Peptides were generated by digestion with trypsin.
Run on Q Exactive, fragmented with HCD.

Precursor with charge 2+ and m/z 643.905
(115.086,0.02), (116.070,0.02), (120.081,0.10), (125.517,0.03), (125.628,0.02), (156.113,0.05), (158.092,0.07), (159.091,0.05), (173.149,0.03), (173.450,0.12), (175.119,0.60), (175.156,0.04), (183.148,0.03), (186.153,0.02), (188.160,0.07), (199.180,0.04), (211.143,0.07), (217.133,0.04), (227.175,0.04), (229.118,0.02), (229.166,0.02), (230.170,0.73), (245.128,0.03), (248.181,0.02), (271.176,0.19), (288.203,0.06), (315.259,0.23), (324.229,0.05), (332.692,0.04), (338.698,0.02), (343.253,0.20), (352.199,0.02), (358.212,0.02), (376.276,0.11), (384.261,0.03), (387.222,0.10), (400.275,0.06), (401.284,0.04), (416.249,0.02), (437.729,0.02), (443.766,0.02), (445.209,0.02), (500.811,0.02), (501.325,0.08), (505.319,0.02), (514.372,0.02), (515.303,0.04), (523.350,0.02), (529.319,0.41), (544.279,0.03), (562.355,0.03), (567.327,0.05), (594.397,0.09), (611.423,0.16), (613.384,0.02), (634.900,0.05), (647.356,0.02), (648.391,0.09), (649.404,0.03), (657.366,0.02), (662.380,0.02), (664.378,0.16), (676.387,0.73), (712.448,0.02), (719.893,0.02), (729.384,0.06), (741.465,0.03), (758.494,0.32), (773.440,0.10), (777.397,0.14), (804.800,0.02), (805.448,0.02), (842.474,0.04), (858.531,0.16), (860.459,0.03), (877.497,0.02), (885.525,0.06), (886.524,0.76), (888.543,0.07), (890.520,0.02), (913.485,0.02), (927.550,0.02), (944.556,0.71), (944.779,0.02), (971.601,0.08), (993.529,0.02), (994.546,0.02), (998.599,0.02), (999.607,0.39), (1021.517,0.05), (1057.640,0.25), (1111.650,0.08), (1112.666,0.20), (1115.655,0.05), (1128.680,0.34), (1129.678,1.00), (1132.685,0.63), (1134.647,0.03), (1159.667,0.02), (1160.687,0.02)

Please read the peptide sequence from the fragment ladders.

The neutral mass calculated from the precursor m/z 643.905 and charge 2+ is 1285.795 Da.

y series, C-terminal residue first, counted from water plus a proton (19.018):
y1 175.119: +156.101 = R
y2 288.203: +113.084 = L/I
y3 401.284: +113.081 = L/I
y4 514.372: +113.088 = L/I
y5 611.423: +97.051 = P
y6 758.494: +147.071 = F
y? 944.556: +186.062 = maybe W, or A + D, or E + G; order not shown
Last y -> MH+ (whole peptide): 342.25 = L/I with the terminal +229.16

From a start of one proton (1.007), the b ions read from the N-terminal end:
b1 343.253: +342.246 = L/I with the terminal +229.16
b2 400.275: +57.022 = G
b3 529.319: +129.044 = E
b4 676.387: +147.068 = F
b5 773.440: +97.053 = P
b6 886.524: +113.084 = L/I
b7 999.607: +113.083 = L/I
Spacing between the final b ion and MH+ minus water: 269.19 = maybe L/I + R; order not shown

Match = [TMT6plex]-IGEFPLIIR, mass (calc.) = 1285.796 Da. These steps cannot tell L from I.

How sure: 99%
Peak assignments: 886.524 is b6, 676.387 is b4, 230.170 is intact tag, 944.556 is y8, 175.119 is y1, 529.319 is b3, 999.607 is b7, 758.494 is y6, 315.259 is a1, 343.253 is b1, 271.176 is y2-NH3, 611.423 is y5, 858.531 is a6, 773.440 is b5, 120.081 is immonium F, 648.391 is a4, 594.397 is y5-NH3, 501.325 is a3, 211.143 is int(PL), 158.092 is y1-NH3, 288.203 is y2, 400.275 is b2, 634.900 is prec-H2O++, 324.229 is int(PLI), 217.133 is int(FP-CO), 227.175 is int(LI), 199.180 is int(LI-CO), 401.284 is y3, 245.128 is int(FP), 741.465 is y6-NH3, 384.261 is y3-NH3, 183.148 is int(PL-CO), 358.212 is int(FPL), 514.372 is y4